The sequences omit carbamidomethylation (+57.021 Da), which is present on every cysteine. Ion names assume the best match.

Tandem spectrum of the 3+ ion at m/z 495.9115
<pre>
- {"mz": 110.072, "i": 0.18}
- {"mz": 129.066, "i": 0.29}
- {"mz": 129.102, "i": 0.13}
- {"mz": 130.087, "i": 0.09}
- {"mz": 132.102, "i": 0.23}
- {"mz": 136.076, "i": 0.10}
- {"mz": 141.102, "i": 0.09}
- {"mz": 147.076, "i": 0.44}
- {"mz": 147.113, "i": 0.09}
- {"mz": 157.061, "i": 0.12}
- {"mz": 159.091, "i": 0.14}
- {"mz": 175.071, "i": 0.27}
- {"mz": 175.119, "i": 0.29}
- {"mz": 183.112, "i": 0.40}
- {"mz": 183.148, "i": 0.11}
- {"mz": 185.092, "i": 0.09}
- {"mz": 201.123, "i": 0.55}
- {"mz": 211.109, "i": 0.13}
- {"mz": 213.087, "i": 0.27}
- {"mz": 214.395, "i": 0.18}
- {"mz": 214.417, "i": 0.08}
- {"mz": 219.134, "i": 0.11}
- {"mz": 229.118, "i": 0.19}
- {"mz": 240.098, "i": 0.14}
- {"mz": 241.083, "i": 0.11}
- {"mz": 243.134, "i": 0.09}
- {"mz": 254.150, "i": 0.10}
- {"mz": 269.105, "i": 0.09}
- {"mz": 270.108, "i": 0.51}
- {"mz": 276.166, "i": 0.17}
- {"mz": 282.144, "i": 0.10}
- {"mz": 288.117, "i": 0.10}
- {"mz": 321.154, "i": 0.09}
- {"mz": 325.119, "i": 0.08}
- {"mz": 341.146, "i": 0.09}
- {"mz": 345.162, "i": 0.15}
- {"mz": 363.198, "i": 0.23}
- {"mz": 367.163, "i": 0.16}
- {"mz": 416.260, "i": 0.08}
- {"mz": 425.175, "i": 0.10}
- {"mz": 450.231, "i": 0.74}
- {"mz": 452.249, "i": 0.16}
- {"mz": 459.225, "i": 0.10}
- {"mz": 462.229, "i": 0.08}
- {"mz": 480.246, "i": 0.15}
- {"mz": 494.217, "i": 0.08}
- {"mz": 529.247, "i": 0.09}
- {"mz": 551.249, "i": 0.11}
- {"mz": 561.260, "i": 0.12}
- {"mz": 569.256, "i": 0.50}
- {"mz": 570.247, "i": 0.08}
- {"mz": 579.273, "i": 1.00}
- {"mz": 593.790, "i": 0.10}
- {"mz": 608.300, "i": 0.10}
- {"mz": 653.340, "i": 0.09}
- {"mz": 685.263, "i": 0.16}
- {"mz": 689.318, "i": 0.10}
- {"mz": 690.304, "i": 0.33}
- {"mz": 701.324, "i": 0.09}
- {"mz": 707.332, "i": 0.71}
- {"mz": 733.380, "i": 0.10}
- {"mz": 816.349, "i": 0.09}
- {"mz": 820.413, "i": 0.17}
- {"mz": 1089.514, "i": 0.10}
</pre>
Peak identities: 175.119: y1+ +R, 276.166: y2+ +T, 363.198: y3+ +S, 450.231: y4+ +S, 579.273: y5+ +E, 707.332: y6+ +Q, 820.413: y7+ +L, 1089.514: y10+ +DGP, 593.790: y11++ +P, 229.118: b2+ +EV, 569.256: b6+, 561.260: y5-H2O+, 689.318: y6-H2O+, 690.304: y6-NH3+, 345.162: y6-H2O++, 211.109: b2-H2O+, 282.144: b3-H2O+, 551.249: b6-H2O+, 201.123: a2+, 147.076: SS-CO internal, 157.061: SS-H2O internal, 175.071: SS internal, 185.092: PD-CO internal, 213.087: PD internal, 270.108: PDG internal, 341.146: APDG internal, 367.163: PDGP internal, 480.246: PDGPL internal, 608.300: PDGPLQ internal
Likeliest peptide: EVAPDGPLQESSTR (0.99)
Mods: none | Chemical formula: C61H100N18O25 | Intensity explained: 65% | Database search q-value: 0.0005 | Protein: FK506-binding protein 15 (FKBP15, Q5T1M5) | Location: 1082-1095 | Taxon: Homo sapiens | Observed mass: 1484.713 Da | Residues whose order the peaks leave open: E1-V2, D5-G6

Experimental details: This sample is of Homo sapiens origin. The sample: material: nuclear extract; genotype: doxycycline-inducible 3xFlag-VCX3A; extract: anti-Flag immunoprecipitate. The protease here was trypsin. Mass spectrometer: Q Exactive HF. Fragmentation method: HCD.